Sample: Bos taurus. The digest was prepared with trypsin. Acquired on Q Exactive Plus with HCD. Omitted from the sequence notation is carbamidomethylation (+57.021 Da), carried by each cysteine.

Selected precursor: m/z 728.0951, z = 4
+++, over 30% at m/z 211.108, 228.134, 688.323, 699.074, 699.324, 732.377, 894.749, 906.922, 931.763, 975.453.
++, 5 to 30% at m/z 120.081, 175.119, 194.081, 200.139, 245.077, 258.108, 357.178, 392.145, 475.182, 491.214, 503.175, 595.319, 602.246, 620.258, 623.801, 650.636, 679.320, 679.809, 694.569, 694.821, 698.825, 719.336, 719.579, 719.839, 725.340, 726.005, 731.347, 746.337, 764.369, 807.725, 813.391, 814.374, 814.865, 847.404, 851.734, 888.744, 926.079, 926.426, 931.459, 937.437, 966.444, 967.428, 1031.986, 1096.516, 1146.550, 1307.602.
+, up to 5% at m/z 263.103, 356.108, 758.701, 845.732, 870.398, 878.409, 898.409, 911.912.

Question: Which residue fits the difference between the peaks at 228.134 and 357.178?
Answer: It works out to 129.044, which fits glutamate (E) (residue mass 129.043).

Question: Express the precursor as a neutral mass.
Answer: The neutral mass is 2908.351 Da, from (m/z − 1.00728) × 4.

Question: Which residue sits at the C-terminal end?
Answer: R, arginine.

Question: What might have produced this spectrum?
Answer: VQEDFVEIHGKHN(+0.98)ERQDDHGYISR (confidence 98%)

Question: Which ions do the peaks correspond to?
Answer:
| m/z | ion |
|---|---|
| 175.119 | y1 |
| 595.319 | y5 |
| 732.377 | y6 |
| 847.404 | y7 |
| 623.801 | y10^2 |
| 688.323 | y11^2 |
| 814.374 | y13^2 |
| 878.409 | y14^2 |
| 906.922 | y15^2 |
| 975.453 | y16^2 |
| 650.636 | y16^3 |
| 1096.516 | y18^2 |
| 731.347 | y18^3 |
| 764.369 | y19^3 |
| 813.391 | y20^3 |
| 851.734 | y21^3 |
| 894.749 | y22^3 |
| 937.437 | y23^3 |
| 228.134 | b2 |
| 357.178 | b3 |
| 1031.986 | b17^2 |
| 679.320 | y11-H2O^2 |
| 679.809 | y11-NH3^2 |
| 898.409 | y15-NH3^2 |
| 966.444 | y16-H2O^2 |
| 211.108 | b2-NH3 |
| 602.246 | b5-NH3 |
| 200.139 | a2 |
| 245.077 | ED internal |
| 258.108 | QE internal |
| 263.103 | DF internal |
| 392.145 | EDF internal |
| 491.214 | EDFV internal |
| 120.081 | Imm-F |

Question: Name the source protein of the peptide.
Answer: Alpha-crystallin A chain (CRYAA, P02470), residues 89 to 112.

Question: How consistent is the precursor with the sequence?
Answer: Expected m/z 728.0945; deviation +0.8 ppm.

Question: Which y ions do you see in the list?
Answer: y1, y5, y6, y7, y10, y11, y13, y14, y15, y16, y18, y19, y20, y21, y22 and y23.

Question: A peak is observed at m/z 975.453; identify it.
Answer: The annotation at m/z 975.453 is y16^2, which stands for the last 16 residues (HGKHNERQDDHGYISR), charge 2+.